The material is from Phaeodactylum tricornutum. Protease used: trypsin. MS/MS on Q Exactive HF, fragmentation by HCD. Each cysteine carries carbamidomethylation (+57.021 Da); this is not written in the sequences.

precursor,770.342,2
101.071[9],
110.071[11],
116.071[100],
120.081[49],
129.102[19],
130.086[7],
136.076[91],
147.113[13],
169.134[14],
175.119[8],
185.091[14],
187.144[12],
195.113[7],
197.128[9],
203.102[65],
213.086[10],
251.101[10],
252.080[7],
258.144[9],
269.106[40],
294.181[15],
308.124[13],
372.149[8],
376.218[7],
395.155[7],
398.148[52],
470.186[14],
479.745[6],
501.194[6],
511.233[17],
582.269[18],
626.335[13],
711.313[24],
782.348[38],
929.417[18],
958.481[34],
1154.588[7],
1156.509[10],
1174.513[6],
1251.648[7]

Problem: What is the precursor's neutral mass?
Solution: Subtract 1.00728 from the m/z and multiply the result by 2: 1538.669 Da.

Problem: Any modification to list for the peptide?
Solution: Negative.

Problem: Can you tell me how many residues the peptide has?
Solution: Its length is 14 residues.

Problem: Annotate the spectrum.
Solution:
110.071,immonium H
116.071,y1
120.081,immonium F
136.076,immonium Y
185.091,y2-H2O
203.102,y2
251.101,int(YS)
269.106,b2
308.124,int(SGY)
395.155,int(SGYS)
398.148,b3
511.233,b4
582.269,b5
711.313,b6
782.348,b7
929.417,b8
1156.509,b11-H2O
1174.513,b11

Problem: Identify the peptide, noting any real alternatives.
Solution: MHEIAEAFTSGYSP
Conf.: 0.99